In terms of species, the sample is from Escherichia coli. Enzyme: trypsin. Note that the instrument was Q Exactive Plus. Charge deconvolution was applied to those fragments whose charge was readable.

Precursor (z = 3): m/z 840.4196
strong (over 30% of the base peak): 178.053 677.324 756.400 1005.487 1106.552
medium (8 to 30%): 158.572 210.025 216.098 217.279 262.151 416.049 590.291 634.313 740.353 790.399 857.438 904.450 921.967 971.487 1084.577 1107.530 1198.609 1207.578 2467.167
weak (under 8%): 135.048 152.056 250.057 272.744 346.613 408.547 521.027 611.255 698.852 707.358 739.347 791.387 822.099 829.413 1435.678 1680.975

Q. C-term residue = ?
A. Arginine, symbol R.

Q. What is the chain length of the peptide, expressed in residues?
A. Residue count: 23.

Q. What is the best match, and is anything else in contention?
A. NRLDSAVTNLNNTTTNLSEAQSR 99%

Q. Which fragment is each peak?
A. 216.098 = internal TN, 262.151 = y2, 590.291 = y5, 677.324 = y6, 698.852 = b13-NH3^2, 707.358 = b13^2, 756.400 = b7, 790.399 = y7, 857.438 = b8, 904.450 = y8, 921.967 = b17^2, 971.487 = b9, 1005.487 = y9, 1084.577 = b10, 1106.552 = y10, 1198.609 = b11, 1207.578 = y11, 1435.678 = y13

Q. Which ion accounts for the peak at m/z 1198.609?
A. m/z 1198.609 is identified as b11, representing the first 11 residues (NRLDSAVTNLN), charge 1+.

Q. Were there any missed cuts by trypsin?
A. 1 (after R2).